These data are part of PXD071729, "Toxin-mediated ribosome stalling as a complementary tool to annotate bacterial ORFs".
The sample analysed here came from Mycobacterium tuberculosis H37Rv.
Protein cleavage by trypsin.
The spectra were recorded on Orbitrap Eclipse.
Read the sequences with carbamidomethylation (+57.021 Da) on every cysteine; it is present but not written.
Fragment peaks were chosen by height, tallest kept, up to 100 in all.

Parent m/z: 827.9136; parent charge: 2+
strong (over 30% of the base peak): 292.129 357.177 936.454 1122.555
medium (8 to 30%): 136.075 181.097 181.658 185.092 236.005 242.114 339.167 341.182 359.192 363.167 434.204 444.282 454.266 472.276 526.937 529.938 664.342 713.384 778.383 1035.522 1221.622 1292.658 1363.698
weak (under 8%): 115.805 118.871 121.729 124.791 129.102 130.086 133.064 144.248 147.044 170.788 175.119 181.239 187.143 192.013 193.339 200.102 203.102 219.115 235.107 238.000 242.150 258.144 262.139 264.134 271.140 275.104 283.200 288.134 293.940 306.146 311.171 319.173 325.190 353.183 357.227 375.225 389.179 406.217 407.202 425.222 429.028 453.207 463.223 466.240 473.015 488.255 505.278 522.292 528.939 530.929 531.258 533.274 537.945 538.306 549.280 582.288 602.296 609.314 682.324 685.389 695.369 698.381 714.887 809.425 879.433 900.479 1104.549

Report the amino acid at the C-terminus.
R = arginine.

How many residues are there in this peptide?
It has 16 residues.

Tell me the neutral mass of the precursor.
With 1.00728 as the proton mass, (m/z − 1.00728) × 2 = 1653.813 Da.

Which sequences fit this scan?
YQAAVSVGTNPTFSGR [99%]

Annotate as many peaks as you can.
136.075 (imm Y), 175.119 (y1), 200.102 (QA internal), 235.107 (FS internal), 242.150 (AAV internal), 258.144 (AVS internal), 264.134 (a2), 271.140 (QAA internal), 275.104 (b2-NH3), 292.129 (b2), 319.173 (y3), 363.167 (b3), 434.204 (b4), 466.240 (y4), 505.278 (a5), 533.274 (b5), 549.280 (y5-H2O), 602.296 (b6-H2O), 664.342 (y6), 778.383 (y7), 879.433 (y8), 936.454 (y9), 1035.522 (y10), 1104.549 (y11-H2O), 1122.555 (y11), 1221.622 (y12), 1292.658 (y13), 1363.698 (y14)